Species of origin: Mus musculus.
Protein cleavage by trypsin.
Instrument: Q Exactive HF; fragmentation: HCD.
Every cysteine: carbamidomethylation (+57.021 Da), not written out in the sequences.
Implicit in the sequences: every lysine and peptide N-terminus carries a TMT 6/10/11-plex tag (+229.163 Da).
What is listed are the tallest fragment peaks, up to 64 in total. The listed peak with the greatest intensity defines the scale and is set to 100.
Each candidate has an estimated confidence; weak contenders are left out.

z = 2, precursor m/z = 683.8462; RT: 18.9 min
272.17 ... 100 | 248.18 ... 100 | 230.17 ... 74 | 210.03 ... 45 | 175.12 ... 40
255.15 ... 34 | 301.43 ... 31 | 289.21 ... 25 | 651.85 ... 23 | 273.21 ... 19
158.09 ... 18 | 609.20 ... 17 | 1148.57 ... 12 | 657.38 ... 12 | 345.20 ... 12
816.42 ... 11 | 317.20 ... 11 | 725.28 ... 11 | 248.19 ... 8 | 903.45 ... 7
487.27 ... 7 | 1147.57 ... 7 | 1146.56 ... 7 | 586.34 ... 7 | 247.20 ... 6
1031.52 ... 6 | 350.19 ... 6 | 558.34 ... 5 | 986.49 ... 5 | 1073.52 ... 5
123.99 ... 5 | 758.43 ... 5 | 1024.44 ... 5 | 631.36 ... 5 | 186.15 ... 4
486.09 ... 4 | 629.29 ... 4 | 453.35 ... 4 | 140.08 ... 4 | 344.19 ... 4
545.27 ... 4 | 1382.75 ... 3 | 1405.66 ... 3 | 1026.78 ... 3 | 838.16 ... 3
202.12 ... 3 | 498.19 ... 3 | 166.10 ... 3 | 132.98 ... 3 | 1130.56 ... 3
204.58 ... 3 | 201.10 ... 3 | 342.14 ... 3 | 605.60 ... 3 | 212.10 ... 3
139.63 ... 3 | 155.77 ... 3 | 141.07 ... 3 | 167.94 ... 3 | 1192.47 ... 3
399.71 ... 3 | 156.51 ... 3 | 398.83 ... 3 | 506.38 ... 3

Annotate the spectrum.
175.12 = y(1) +R, 272.17 = y(2) +P, 545.27 = y(5) +GSE, 816.42 = y(8) +VAT, 903.45 = y(9) +S, 317.20 = b(1) +S, 158.09 = y(1)-NH3, 255.15 = y(2)-NH3, 629.29 = y(6)-NH3, 399.71 = y(8)-H2O(2+), 986.49 = y(10)-CH4SO, 487.27 = b(3)-CH4SO, 586.34 = b(4)-CH4SO, 657.38 = b(5)-CH4SO, 758.43 = b(6)-CH4SO, 1031.52 = b(9)-CH4SO, 289.21 = a(1), 651.85 = prec-CH4SO(2+), 230.17 = whole tag

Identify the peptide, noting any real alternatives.
SM[Oxidation]SVATGSEPR (99%)

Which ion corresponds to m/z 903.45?
The ion at m/z 903.45 is y(9), corresponding to the last 9 residues (SVATGSEPR), charge 1+.

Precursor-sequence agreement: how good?
The computed m/z is 683.8453; the error is therefore +1.3 ppm.

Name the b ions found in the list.
b1.